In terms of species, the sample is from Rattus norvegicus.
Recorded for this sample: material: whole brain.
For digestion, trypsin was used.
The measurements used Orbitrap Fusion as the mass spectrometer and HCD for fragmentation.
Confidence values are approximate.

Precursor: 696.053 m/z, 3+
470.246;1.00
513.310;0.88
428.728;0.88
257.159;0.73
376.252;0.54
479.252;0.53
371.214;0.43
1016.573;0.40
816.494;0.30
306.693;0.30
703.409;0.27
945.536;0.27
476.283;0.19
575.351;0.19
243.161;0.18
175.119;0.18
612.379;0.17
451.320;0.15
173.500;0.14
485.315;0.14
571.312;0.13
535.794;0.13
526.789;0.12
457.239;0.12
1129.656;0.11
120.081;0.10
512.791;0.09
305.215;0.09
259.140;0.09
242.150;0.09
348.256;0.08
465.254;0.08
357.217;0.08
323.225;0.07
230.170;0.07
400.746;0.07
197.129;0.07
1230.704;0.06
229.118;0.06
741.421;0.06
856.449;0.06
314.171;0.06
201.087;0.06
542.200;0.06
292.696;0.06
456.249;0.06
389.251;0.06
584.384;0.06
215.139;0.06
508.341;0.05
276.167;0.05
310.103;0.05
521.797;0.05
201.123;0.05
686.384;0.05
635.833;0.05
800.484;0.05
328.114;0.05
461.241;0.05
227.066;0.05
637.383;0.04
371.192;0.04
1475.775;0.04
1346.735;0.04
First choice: [TMTpro]-AHVEDTLAEIQVSLTR - 0.99
Intensity explained: 83% | Bond coverage: 15 of 15 | Observed mass: 2085.137 Da | Residues whose order the peaks leave open: none
Peak assignments: y_1+ 175.12; internal TL-H2O 197.13; internal AE 201.09; internal SL 201.12; internal TL 215.14; internal VE 229.12; internal IQ 242.15; b_2++ 257.16; y_2-NH3+ 259.14; y_2+ 276.17; intact tag 305.22; b_3++ 306.69; internal LAE 314.17; a_1+ 348.26; internal EIQ 371.19; b_4++ 371.21; b_1+ 376.25; y_3+ 389.25; b_5++ 428.73; b_6-H2O++ 470.25; y_4+ 476.28; b_6++ 479.25; a_2+ 485.32; b_2+ 513.31; b_7-H2O++ 526.79; b_7++ 535.79; b_8++ 571.31; y_5+ 575.35; a_3+ 584.38; b_3+ 612.38; b_9++ 635.83; y_6-NH3+ 686.38; y_6+ 703.41; b_4+ 741.42; y_7+ 816.49; b_5+ 856.45; y_8+ 945.54; y_9+ 1016.57; y_10+ 1129.66; y_11+ 1230.70